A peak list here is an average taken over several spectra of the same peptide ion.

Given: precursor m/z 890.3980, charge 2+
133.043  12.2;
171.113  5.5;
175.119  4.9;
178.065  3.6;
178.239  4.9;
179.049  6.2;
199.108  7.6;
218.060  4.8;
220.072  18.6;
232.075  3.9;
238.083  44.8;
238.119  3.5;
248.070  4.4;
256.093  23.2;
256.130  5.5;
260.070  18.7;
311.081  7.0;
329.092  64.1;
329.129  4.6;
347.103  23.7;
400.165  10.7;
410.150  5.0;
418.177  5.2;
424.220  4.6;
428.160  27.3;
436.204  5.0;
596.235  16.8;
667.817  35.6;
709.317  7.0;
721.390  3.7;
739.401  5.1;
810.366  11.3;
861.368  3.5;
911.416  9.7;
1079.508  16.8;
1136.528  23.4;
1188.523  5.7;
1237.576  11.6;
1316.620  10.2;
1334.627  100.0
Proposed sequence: [+42.0106]-GC[+57.0215]SVPTGPATTIC[+57.0215]SSDK 0.99
Elemental formula: C71H118N20O29S2
Monoisotopic mass: 1778.7815 Da
Intensity explained: 76%
Taxon: Homo sapiens
Ions assigned:
133.043 → imm. C(cam)
171.113 → internal-PT-28
199.108 → internal-PT
220.072 → internal-C[+57.0215]S-28
232.075 → a2
238.119 → internal-PTG-18
248.070 → internal-C[+57.0215]S
256.130 → internal-PTG
260.070 → b2
329.092 → b3-18
347.103 → b3
424.220 → internal-PTGPA
428.160 → b4-18
436.204 → y4
596.235 → y5
667.817 → y13(2+)
709.317 → y6
810.366 → y7
911.416 → y8
1079.508 → y10
1136.528 → y11
1237.576 → y12
1316.620 → y13-18
1334.627 → y13

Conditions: organism=Homo sapiens. The peptide ions were fragmented by HCD.